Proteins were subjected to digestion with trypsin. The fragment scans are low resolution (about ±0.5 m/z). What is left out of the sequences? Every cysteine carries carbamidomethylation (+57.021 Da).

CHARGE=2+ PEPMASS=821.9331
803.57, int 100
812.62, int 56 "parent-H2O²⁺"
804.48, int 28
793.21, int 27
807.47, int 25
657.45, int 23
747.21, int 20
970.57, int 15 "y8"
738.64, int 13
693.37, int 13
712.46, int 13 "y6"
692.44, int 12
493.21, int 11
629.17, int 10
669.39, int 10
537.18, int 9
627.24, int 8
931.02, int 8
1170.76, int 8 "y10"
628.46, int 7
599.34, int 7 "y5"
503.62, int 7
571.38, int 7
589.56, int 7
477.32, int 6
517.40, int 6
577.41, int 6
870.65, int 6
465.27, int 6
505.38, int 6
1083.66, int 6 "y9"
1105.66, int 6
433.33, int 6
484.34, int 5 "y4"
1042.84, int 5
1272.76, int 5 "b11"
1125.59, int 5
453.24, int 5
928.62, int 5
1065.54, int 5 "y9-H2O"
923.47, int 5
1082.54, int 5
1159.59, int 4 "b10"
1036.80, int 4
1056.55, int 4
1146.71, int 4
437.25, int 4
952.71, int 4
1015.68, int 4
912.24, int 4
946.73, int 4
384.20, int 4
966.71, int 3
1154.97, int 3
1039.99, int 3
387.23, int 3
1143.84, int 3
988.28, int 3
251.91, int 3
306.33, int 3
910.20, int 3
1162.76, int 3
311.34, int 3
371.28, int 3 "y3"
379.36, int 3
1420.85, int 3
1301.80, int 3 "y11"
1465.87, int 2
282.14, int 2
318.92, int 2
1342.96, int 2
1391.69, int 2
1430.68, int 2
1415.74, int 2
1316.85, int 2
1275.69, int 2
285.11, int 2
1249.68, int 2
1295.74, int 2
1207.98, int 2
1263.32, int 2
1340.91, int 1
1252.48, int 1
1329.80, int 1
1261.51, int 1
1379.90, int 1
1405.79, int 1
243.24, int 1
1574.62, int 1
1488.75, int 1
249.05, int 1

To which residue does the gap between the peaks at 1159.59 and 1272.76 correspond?
Gap 113.17: leucine or isoleucine (L/I), residue mass 113.08.

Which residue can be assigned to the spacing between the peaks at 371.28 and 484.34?
The step is 113.06; leucine or isoleucine (L/I) has residue mass 113.08 and matches it.

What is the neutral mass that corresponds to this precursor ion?
1641.852 Da, from (m/z − 1.00728) × 2.

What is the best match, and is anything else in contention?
{"VLEMSIEELDLSVR(+10)": "high, 99%"}

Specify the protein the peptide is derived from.
DNA-directed RNA polymerase subunit alpha (rpoA, A6QJ66), residues 248 to 261.

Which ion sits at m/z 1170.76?
It is y10 at m/z 1170.76: the last 10 residues (SIEELDLSVR), charge 1+.

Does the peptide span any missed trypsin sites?
Count: 0.